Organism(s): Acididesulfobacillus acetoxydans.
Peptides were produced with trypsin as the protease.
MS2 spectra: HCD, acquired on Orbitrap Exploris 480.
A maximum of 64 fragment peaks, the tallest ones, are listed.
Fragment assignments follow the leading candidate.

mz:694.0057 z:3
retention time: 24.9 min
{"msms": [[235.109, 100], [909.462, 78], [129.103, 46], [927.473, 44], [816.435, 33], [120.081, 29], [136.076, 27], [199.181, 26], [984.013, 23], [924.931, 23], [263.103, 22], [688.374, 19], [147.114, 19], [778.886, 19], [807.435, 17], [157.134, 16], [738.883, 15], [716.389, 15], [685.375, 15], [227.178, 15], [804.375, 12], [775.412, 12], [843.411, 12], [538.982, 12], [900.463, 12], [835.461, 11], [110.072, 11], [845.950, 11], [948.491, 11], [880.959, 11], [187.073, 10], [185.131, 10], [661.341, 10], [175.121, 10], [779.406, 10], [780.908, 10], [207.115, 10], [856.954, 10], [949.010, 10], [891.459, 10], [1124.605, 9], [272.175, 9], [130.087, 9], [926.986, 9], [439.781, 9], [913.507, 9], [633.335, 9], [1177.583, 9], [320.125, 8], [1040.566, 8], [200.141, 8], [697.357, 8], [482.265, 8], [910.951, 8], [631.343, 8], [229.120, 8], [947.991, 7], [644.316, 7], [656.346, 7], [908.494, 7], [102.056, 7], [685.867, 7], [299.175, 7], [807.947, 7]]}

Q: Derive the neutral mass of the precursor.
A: The value is 2078.995 Da, the product of (m/z − 1.00728) and 3.

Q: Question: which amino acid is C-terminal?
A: Lysine, K.

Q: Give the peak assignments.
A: 147.114 y1 +K | 482.265 y4 +FST | 1124.605 y10 | 631.343 y11++ +H | 716.389 y13++ +GL | 780.908 y14++ +E | 816.435 y15++ +A | 880.959 y16++ +E | 909.462 y17++ +G | 263.103 b2 +DF | 320.125 b3 +G | 129.103 y1-H2O | 130.087 y1-NH3 | 807.435 y15-H2O++ | 900.463 y17-H2O++ | 235.109 a2 | 299.175 LAN internal | 102.056 immonium E | 110.072 immonium H | 120.081 immonium F

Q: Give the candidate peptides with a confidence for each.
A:
* DFGEAEGLHTLANKDFSTK - 99%

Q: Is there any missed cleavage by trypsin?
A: The number of missed sites is 1: after K14.

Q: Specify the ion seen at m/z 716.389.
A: m/z 716.389 is due to y13++, that is, the last 13 residues (GLHTLANKDFSTK), charge 2+.